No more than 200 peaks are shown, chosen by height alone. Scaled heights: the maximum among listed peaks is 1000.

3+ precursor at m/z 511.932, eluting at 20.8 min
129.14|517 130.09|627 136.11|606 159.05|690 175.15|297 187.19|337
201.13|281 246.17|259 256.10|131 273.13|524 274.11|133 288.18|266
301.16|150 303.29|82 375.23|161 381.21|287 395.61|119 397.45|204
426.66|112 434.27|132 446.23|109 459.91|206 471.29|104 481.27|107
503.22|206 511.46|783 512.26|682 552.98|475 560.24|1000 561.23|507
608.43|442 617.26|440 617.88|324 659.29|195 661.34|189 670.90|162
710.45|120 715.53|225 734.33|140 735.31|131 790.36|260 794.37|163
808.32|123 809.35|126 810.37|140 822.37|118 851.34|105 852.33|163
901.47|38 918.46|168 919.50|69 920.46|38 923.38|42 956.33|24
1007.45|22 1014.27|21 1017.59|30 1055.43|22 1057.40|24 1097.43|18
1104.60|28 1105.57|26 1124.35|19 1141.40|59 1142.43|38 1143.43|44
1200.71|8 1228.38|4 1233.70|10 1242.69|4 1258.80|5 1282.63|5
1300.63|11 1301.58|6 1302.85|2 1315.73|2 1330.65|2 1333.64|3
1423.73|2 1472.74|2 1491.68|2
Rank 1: NWESVKEQVMRK (prob. 99%)
Chemical formula: C66H108N20O20S | Measured neutral mass: 1532.774 Da
Peak assignments: 303.29 y2 +RK, 434.27 y3 +M, 661.34 y5 +QV, 790.36 y6 +E, 395.61 y6++, 918.46 y7 +K, 459.91 y7++, 1017.59 y8 +V, 1104.60 y9 +S, 552.98 y9++, 1233.70 y10 +E, 617.26 y10++, 710.45 y11++ +W, 301.16 b2 +NW, 129.14 y1-H2O, 130.09 y1-NH3, 901.47 y7-NH3, 273.13 a2, 159.05 immonium W, 919.50 y7 13C

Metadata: The protease used was trypsin. The peptide ions were fragmented by HCD; the mass spectrometer was Orbitrap Fusion. The fragment scans are low resolution (about ±0.5 m/z).